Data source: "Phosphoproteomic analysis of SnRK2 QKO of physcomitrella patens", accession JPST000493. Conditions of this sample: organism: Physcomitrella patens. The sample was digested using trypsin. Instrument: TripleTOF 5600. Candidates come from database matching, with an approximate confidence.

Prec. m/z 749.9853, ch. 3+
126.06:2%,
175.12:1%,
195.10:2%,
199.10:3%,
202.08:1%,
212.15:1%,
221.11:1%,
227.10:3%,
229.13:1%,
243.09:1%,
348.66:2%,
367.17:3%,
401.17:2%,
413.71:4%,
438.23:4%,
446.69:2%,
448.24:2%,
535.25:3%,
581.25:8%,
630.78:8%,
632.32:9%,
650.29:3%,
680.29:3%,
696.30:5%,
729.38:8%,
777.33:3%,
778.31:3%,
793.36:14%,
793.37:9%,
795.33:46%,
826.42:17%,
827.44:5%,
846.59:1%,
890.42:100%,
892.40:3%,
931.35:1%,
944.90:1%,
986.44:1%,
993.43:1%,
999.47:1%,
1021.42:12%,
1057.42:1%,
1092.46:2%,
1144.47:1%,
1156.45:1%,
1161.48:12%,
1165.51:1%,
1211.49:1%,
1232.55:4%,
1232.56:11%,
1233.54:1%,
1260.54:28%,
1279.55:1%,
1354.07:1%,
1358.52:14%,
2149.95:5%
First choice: RADSSYDPEAS[Phospho]VPPPM[Oxidation]YNR, probability 99%
Calculated monoisotopic mass: 2246.9304 Da; Intensity explained: 73%
Assigned peaks: 175.12 is y1, 696.30 is y5, 348.66 is y5 2+, 793.36 is y6, 890.42 is y7, 680.29 is b6, 795.33 is b7, 892.40 is b8, 446.69 is b8 2+, 1021.42 is b9, 1092.46 is b10, 1358.52 is b12, 826.42 is y7-CH4SO, 777.33 is b7-H2O, 778.31 is b7-NH3, 1161.48 is b11-H3PO4, 581.25 is b11-H3PO4 2+, 1260.54 is b12-H3PO4, 630.78 is b12-H3PO4 2+, 993.43 is a9